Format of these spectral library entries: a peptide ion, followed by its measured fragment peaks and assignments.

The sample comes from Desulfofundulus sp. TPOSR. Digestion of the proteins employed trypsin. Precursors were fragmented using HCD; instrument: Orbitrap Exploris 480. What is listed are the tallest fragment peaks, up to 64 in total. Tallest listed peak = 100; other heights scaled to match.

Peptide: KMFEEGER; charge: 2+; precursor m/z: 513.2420
129.10	100	?
149.05	6	?
167.12	6	?
169.41	7	?
175.12	10	y1
184.15	7	?
215.12	7	?
258.87	5	?
361.19	8	y3
421.23	9	?
459.84	6	?
490.23	13	y4
495.31	6	?
501.28	8	?
504.74	22	precursor-NH3 2+
619.27	14	y5
644.32	10	?
655.19	6	?
766.34	89	y6
784.29	7	?
840.45	14	?
897.38	73	y7
Probability: 99%

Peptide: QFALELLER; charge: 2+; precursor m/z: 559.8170
101.07	9	a1
101.69	2	?
114.22	2	?
120.08	16	Imm-F
129.10	3	?
157.14	7	internal-AL-CO
169.14	4	?
175.12	17	y1
176.87	2	?
185.13	5	internal-AL
203.12	2	?
215.14	2	internal-LE-CO
230.13	23	?
231.11	18	?
243.14	8	internal-LE
248.14	23	a2
258.13	17	b2-H2O
259.11	5	b2-NH3
263.65	2	?
276.14	7	b2
302.15	3	?
304.16	8	y2
329.16	9	b3-H2O
330.15	13	b3-NH3
347.17	9	b3
385.24	3	?
415.24	7	?
417.25	17	y3
434.77	5	?
442.25	3	b4-H2O
443.24	8	b4-NH3
448.77	2	?
530.33	48	y4
541.80	2	?
550.81	100	precursor-H2O 2+
551.81	3	?
571.29	4	b5-H2O
572.28	6	?
641.36	11	y5-H2O
659.38	73	y5
684.38	5	b6-H2O
739.31	2	?
772.46	43	y6
775.07	2	?
778.76	3	?
798.48	3	?
806.46	3	?
843.35	2	?
843.50	83	y7
859.49	4	?
921.50	3	?
990.58	10	?
1004.44	4	?
1005.47	3	?
Probability: 99%

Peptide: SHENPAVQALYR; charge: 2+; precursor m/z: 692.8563
101.95	3	?
110.07	9	Imm-H
128.96	3	?
129.10	8	?
130.09	2	?
147.11	3	?
157.13	9	?
166.06	4	?
167.09	3	?
175.12	7	y1
195.09	3	?
197.10	10	a2
208.07	14	?
225.10	87	b2
244.13	2	?
267.11	5	internal-HE
295.10	2	?
336.13	6	b3-H2O
338.19	4	y2
354.14	45	b3
363.15	2	internal-HEN-H2O
381.15	3	internal-HEN
392.13	3	?
409.15	8	?
440.19	8	a4
440.32	2	?
450.17	2	b4-H2O
451.17	2	?
459.27	4	y8 2+
468.19	31	b4
499.27	3	?
522.31	6	y4
636.28	3	b6
649.34	17	y11 2+
650.37	12	y5
654.82	14	?
666.33	8	?
675.34	6	?
683.85	8	precursor-H2O 2+
684.35	13	precursor-NH3 2+
735.35	7	b7
749.44	11	y6
820.47	9	y7
863.41	3	b8
865.37	4	?
888.88	3	?
917.29	3	?
917.53	100	y8
934.45	3	b9
937.91	3	?
946.40	6	?
1031.34	2	?
1031.57	62	y9
1042.53	4	?
1142.59	5	y10-H2O
1160.61	66	y10
1171.57	3	?
Probability: 99%

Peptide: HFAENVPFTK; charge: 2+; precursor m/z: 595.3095
105.05	4	?
105.16	2	?
110.07	40	Imm-H
120.08	21	Imm-F
126.06	2	?
129.10	8	y1-H2O
130.09	4	y1-NH3
138.07	3	?
147.11	7	y1
155.08	3	?
175.12	4	?
215.14	2	?
217.13	33	internal-PF-CO
230.15	4	y2-H2O
245.13	18	internal-PF
248.16	12	y2
257.14	21	a2
257.17	1	?
285.14	25	b2
315.13	2	internal-AEN
338.16	3	b3-H2O
346.18	4	internal-PFT
349.67	2	b6 2+
395.23	4	y3
398.20	2	b7 2+
402.25	2	?
414.20	2	?
473.23	21	?
474.22	2	?
475.27	2	?
485.22	2	b4
486.23	2	?
492.28	38	y4
492.38	2	?
521.76	62	?
531.29	3	?
561.27	2	?
568.29	2	?
582.24	2	?
586.30	2	precursor-H2O 2+
586.79	4	precursor-NH3 2+
591.36	2	y5
599.26	9	b5
660.34	5	?
670.33	6	a6
681.32	2	?
698.33	23	b6
705.40	3	y6
771.34	2	?
791.38	3	?
834.44	5	y7
848.40	14	?
888.47	2	?
905.48	18	y8
907.47	2	?
928.42	3	?
942.45	3	b8
945.45	100	?
946.21	2	?
949.44	1	?
963.48	1	?
978.48	3	?
1042.51	2	?
1052.55	10	y9
Probability: 99%

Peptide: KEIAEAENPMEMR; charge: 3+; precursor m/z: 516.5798
102.06	38	Imm-E
104.05	12	Imm-M
127.09	11	?
129.10	26	?
136.08	7	?
143.12	6	?
147.11	5	?
159.09	7	?
173.09	6	?
175.12	36	y1
200.30	5	?
226.08	8	?
240.14	8	b2-H2O
244.13	6	?
274.19	17	?
287.14	8	?
304.10	10	?
306.16	13	y2
332.15	52	y5 2+
351.14	7	?
371.23	10	b3
372.15	25	?
435.20	24	y3
442.27	7	b4
499.29	15	?
566.24	39	y4
571.31	25	b5
642.35	37	b6
645.33	12	?
650.82	10	?
658.40	12	?
659.38	15	?
663.30	100	y5
708.33	13	?
732.32	7	?
745.37	12	?
746.38	16	?
753.37	9	b7-H2O
771.39	29	b7
772.39	11	?
777.35	18	y6
788.30	11	?
885.43	17	b8
901.47	8	?
985.72	6	?
Probability: 99%